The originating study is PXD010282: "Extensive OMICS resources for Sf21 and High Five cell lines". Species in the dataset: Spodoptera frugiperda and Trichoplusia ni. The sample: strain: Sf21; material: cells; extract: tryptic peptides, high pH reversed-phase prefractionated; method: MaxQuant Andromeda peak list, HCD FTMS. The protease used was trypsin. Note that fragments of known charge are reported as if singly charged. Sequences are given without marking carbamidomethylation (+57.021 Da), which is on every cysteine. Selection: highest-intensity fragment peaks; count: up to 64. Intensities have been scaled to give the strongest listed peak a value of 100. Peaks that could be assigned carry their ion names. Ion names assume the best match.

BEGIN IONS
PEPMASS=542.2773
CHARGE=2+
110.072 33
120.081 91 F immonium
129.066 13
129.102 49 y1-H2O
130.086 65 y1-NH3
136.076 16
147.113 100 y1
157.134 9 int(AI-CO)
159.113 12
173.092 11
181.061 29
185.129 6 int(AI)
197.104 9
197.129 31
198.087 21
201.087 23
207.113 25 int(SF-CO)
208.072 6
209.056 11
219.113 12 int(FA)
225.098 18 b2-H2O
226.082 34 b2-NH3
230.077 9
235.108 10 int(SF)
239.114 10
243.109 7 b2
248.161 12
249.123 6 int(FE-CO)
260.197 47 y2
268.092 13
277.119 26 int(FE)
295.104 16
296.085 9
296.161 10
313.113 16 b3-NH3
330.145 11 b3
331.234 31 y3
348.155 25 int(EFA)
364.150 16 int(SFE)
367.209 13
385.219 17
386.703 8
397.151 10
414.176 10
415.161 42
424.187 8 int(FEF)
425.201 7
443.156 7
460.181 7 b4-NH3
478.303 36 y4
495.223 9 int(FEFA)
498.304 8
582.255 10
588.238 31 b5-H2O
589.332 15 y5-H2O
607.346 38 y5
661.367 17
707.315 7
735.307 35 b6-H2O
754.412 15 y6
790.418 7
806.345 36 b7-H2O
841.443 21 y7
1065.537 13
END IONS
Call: QNSFEFAIK
Reliability: confident
Mods: none
Matched intensity: 65%
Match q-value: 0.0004
Precursor neutral mass: 1082.540 Da
Order not shown by the fragments: Q1-N2